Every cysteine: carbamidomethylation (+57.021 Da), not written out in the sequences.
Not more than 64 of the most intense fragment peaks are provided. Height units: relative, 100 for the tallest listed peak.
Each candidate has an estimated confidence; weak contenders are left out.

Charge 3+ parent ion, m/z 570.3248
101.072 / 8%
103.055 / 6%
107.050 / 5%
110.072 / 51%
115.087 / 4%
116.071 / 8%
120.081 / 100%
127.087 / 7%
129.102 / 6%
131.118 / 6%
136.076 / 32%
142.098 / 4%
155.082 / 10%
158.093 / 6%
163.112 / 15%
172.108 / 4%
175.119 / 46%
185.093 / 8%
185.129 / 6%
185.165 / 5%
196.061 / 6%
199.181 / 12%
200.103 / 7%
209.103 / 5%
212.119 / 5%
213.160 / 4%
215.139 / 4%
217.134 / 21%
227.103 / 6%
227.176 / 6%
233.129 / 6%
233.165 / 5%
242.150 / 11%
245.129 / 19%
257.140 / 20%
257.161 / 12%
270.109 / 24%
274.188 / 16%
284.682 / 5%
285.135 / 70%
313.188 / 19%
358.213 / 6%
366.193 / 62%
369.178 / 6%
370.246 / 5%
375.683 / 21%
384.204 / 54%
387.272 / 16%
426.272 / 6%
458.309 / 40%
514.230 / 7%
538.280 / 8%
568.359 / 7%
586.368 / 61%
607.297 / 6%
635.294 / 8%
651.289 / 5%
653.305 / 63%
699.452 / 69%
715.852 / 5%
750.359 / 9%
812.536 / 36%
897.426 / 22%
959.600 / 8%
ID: HFVPGDPFLLQALVR
Confidence in the match: 0.99
PTMs: none
Chemical formula: C82H125N21O19
Error: +3.8 ppm
Bonds covered: 12 of 14
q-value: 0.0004
Precursor neutral mass: 1707.953 Da
Order not shown by the fragments: H1-F2, P4-G5
Fragment assignments: immonium Q = 101.072, immonium H = 110.072, immonium F = 120.081, PG-CO internal = 127.087, PG internal = 155.082, y_1-NH3 = 158.093, QA-CO internal = 172.108, y_1 = 175.119, AL internal = 185.129, LV-CO internal = 185.165, LL-CO internal = 199.181, QA internal = 200.103, LV internal = 213.160, PF-CO internal = 217.134, LL internal = 227.176, LQ internal = 242.150, PF internal = 245.129, a_2 = 257.140, y_2-NH3 = 257.161, PGD internal = 270.109, y_2 = 274.188, b_2 = 285.135, LQA internal = 313.188, PFL internal = 358.213, b_3-H2O = 366.193, VPGD internal = 369.178, y_3-NH3 = 370.246, b_7^2 = 375.683, b_3 = 384.204, y_3 = 387.272, LLQA internal = 426.272, y_4 = 458.309, PGDPF internal = 514.230, b_5 = 538.280, y_5 = 586.368, b_6-H2O = 635.294, b_6 = 653.305, y_6 = 699.452, b_7 = 750.359, y_7 = 812.536, b_8 = 897.426, y_8 = 959.600

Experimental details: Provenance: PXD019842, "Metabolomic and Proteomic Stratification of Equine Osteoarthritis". The sample was sourced from Equus caballus. The sample: material: synovial fluid; extract: native (no depletion). Protease used: trypsin. Mass spectrometer: Q Exactive.